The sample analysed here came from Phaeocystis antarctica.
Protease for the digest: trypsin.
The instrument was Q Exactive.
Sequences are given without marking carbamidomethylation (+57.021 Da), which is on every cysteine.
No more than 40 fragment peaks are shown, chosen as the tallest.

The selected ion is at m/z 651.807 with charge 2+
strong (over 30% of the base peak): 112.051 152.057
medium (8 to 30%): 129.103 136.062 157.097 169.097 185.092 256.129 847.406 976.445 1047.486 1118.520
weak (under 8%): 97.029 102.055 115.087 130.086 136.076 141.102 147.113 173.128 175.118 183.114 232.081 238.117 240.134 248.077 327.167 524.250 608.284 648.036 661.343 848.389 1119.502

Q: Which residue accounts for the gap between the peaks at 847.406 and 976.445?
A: Gap 129.039: glutamate (E), residue mass 129.043.

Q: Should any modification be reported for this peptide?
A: None.

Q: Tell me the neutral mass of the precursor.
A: Neutral mass: 1301.599 Da; formula: (m/z − 1.00728) × 2.

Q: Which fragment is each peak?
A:
256.129 → b3
129.103 → y1-H2O
157.097 → a2
185.092 → b2
847.406 → y7
976.445 → y8
1047.486 → y9
1118.520 → y10
147.113 → y1
238.117 → b3-H2O
240.134 → PAA internal
608.284 → y11++
130.086 → y1-NH3
327.167 → b4
661.343 → y5
102.055 → imm E
524.250 → y9++

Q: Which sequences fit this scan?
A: SPAAEGEGWRDK, probability 0.99

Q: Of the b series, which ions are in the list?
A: b2, b3 and b4.